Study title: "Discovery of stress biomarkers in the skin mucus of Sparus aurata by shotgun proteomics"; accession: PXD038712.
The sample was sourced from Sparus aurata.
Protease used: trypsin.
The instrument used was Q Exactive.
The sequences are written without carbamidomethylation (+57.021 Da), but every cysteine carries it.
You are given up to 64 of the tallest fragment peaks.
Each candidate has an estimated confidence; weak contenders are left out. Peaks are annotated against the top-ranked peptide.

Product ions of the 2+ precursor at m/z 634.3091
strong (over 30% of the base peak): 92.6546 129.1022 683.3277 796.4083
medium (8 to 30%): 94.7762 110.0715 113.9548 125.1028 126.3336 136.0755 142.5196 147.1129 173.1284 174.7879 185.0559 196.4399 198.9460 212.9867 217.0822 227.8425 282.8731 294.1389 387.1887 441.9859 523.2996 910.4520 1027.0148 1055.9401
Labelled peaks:
y1 +K	147.1129
y4 +GYR	523.2996
y5 +C	683.3277
y6 +L	796.4083
y7 +N	910.4520
y1-H2O	129.1022
a2	217.0822
immonium Y	136.0755
Best candidate: EDLNLCGYRK (very high)
Calculated mass: 1266.6027 Da
Intensity explained: 34%
Bond coverage: 5 of 9
From protein: Twinfilin-1 (TWF1, A0A671YCK4)
Residues: 128-137
Protein's organism: Sparus aurata
Stretches of unproven order: E1-L3, G7-R9